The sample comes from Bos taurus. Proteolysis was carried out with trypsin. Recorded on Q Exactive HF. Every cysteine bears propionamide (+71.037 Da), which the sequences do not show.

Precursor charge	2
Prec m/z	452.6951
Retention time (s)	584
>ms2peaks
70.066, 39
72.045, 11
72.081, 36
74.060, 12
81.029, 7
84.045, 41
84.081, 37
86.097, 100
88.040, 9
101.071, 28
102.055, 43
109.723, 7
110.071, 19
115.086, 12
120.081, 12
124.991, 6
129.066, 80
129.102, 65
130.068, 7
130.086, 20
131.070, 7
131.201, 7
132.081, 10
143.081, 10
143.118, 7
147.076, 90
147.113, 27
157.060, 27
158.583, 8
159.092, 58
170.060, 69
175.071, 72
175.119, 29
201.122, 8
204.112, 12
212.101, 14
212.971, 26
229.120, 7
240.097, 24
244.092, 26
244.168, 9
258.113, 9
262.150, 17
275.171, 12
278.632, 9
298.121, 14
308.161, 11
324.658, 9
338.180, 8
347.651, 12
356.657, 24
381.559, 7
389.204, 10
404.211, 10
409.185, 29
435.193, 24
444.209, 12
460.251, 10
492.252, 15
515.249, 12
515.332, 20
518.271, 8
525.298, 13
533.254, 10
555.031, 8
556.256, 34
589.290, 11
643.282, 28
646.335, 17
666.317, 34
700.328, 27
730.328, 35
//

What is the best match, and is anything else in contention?
SSSSFM(ox)SR
Estimated confidence: confident
Runners-up: nothing close

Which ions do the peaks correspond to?
  147.08 a2
  175.07 b2
  730.33 y6
  556.26 y4
  666.32 y6-CH4SO
  175.12 y1
  409.19 y3
  643.28 y5
  157.06 b2-H2O
  244.09 b3-H2O
  356.66 y6-H2O++
  262.15 y2
  492.25 y4-CH4SO
  120.08 immonium F
  278.63 y4++

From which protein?
Extended synaptotagmin-1 (ESYT1, A0AAF6DMB5), residues 1073 to 1080.

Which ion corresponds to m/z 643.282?
m/z 643.282 is due to y5, that is, the last 5 residues (SFMSR), charge 1+.

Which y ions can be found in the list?
y1, y2, y3, y4, y5 and y6.

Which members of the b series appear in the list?
b2.